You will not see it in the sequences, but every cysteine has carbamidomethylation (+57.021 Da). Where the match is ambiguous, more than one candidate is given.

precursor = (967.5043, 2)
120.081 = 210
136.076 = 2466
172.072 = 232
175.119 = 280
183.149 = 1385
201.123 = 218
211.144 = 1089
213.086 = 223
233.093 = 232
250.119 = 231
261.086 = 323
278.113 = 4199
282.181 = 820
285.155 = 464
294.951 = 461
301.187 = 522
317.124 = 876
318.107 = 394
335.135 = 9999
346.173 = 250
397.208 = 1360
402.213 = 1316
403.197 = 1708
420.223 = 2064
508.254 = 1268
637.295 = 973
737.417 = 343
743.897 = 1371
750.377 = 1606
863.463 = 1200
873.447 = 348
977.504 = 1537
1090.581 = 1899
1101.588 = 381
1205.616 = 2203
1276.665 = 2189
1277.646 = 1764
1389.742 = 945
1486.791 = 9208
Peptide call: YNGLPLADLNLLETMTR [99%]
Molecular formula: C85H140N22O27S | Precursor error: -2.0 ppm | Explained intensity: 83% | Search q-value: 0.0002
Peak assignments: 175.119 [y1] | 508.254 [y4] | 637.295 [y5] | 750.377 [y6] | 863.463 [y7] | 977.504 [y8] | 1090.581 [y9] | 1205.616 [y10] | 1276.665 [y11] | 1389.742 [y12] | 1486.791 [y13] | 743.897 [y13 2+] | 278.113 [b2] | 335.135 [b3] | 261.086 [b2-NH3] | 317.124 [b3-H2O] | 318.107 [b3-NH3] | 250.119 [a2] | 172.072 [int(NG)] | 183.149 [int(LP-CO)] | 211.144 [int(LP)] | 233.093 [int(TM)] | 282.181 [int(PLA)] | 285.155 [int(NGL)] | 397.208 [int(PLAD)] | 136.076 [imm Y]

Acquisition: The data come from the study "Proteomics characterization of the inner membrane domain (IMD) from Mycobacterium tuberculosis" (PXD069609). The sample was sourced from Mycobacterium tuberculosis TBR27. Experimental condition: material: inner membrane domain fraction; medium: Middlebrook 7H9 with OADC. Digestion was done with trypsin. Instrument used: Q Exactive.